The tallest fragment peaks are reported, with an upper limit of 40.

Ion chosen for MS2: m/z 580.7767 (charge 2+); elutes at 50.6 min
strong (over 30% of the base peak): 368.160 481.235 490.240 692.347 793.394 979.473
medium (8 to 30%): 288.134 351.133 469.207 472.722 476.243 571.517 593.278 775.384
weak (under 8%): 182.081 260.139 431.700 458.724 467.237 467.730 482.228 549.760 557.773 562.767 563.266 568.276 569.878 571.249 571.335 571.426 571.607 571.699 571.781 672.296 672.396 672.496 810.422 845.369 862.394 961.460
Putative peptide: GQAHAQVTWY (prob. 90%)
Modifications: none
Calculated monoisotopic mass: 1159.5411 Da
Precursor error: -1.9 ppm
Explained intensity: 74%
Backbone bonds with an ion: 4 of 9
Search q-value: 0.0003
Protein's organism: Homo sapiens
Residues whose order the peaks leave open: G1-Q6
Annotated peaks: y(1) 182.081, TW-CO internal 260.139, TW internal 288.134, y(2) 368.160, y(3) 469.207, b(9)-H2O^2 481.235, b(9)^2 490.240, y(4) 568.276, b(6) 593.278, b(7) 692.347, b(8)-H2O 775.384, b(8) 793.394, b(9)-H2O 961.460, b(9) 979.473

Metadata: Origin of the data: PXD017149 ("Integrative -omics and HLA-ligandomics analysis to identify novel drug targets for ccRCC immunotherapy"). The biological material was derived from Homo sapiens. Recorded for this sample: material: tumor tissue; clinical group: clear cell renal cell carcinoma; extract: HLA class I peptides (W6/32 immunoprecipitation). Prep note: protease digestion skipped. Mass spectrometer LTQ Orbitrap, fragmentation CID.